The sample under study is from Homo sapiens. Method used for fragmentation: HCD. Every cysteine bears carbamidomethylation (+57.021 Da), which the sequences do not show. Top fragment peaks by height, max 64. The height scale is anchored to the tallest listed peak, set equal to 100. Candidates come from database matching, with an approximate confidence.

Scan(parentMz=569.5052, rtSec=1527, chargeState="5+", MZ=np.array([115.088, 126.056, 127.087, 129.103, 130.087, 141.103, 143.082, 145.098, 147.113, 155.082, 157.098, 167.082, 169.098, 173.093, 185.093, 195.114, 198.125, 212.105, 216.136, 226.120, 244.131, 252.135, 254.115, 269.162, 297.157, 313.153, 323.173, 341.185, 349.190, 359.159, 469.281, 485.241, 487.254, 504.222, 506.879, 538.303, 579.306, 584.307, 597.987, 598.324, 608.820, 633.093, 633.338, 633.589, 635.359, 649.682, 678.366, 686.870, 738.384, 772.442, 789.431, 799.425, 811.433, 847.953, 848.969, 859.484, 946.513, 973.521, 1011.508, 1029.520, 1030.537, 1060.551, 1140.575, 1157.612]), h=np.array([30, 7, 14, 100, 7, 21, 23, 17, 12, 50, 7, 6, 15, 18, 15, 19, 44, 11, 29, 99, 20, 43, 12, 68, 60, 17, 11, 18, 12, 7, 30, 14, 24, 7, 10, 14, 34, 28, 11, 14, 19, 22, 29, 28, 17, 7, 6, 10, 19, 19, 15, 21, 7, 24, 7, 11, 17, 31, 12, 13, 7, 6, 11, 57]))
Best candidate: AATAPPSSSKPGPPPQSKPNSSFRPPQK - secure, 99%
Modified residues: none; Monoisotopic mass: 2842.4726 Da; Precursor mass error: +6.0 ppm; Intensity explained: 77%; Taxon: Homo sapiens; Measured neutral mass: 2842.490 Da; Residues whose order the peaks leave open: A4-P5, P6-K10, P11-G12, P15-Q16, S17-K18, F23-R24, P25-Q27
What each peak is: 129.10: y1-H2O, 226.12: b3-H2O, 297.16: b4-H2O, 1157.61: y10, 155.08: int PG, 252.14: int PGP, 579.31: y10 2+, 973.52: y18 2+, 469.28: y4, 115.09: a2, 216.14: a3, 633.34: b20 3+, 584.31: int PPSSSK, 487.25: int PSSSK, 847.95: y15 2+, 143.08: b2, 799.43: y14 2+, 141.10: int AP-CO, 244.13: b3, 195.11: int PP, 772.44: y6, 341.19: int ATAP, 173.09: int AT, 145.10: int AT-CO, 313.15: int PQS, 946.51: y8, 185.09: int PS, 169.10: int AP, 538.30: int PPQSK, 127.09: int PG-CO, 598.32: y16 3+ M+1, 147.11: y1, 349.19: int PGPP, 1140.58: y10-NH3, 859.48: y7, 597.99: y16 3+, 323.17: int PPQ, 212.11: int PN, 686.87: y12 2+, 359.16: int PSSS, 157.10: int PS-CO, 130.09: y1-NH3, 811.43: y23 3+, 678.37: y12-NH3 2+, 167.08: int PS-H2O, 1060.55: y9